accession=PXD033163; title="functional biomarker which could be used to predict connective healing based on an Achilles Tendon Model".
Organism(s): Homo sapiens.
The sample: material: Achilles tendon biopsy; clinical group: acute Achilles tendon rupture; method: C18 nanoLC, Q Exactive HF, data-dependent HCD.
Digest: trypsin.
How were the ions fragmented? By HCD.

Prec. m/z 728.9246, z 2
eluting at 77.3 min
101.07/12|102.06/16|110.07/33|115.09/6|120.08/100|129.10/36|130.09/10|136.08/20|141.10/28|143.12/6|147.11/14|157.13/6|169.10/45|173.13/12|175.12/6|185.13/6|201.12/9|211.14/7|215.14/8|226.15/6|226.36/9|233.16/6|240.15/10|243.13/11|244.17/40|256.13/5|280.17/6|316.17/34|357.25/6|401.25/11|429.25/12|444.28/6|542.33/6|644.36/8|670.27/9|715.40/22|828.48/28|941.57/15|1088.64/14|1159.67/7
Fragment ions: 147.11 -> y1 +K; 244.17 -> y2 +P; 357.25 -> y3 +L; 444.28 -> y4 +S; 644.36 -> y6 +AE; 715.40 -> y7 +A; 828.48 -> y8 +L; 941.57 -> y9 +I; 1088.64 -> y10 +F; 1159.67 -> y11 +A; 201.12 -> b2 +LS; 129.10 -> y1-H2O; 130.09 -> y1-NH3; 226.15 -> y2-H2O; 280.17 -> b3-H2O; 173.13 -> a2; 141.10 -> int(PA-CO); 157.13 -> int(LA-CO); 169.10 -> int(PA); 185.13 -> int(LA); 211.14 -> int(LP); 256.13 -> int(SPA); 316.17 -> int(PAF); 429.25 -> int(PAFI); 542.33 -> int(PAFIL); 102.06 -> imm(E); 120.08 -> imm(F)
Assignment: LSPAFILAAESLPK
Certainty: 99%
PTMs: none | Chemical formula: C69H113N15O19 | Calculated monoisotopic mass: 1455.8337 Da | Precursor mass error: +0.6 ppm | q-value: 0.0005 | From protein: Collagen alpha-3(VI) chain (COL6A3, P12111) | Residues: 988-1001 | Cleavage: one end was not made by the enzyme | Order not fixed by the main ion series: L1-S2, A9-E10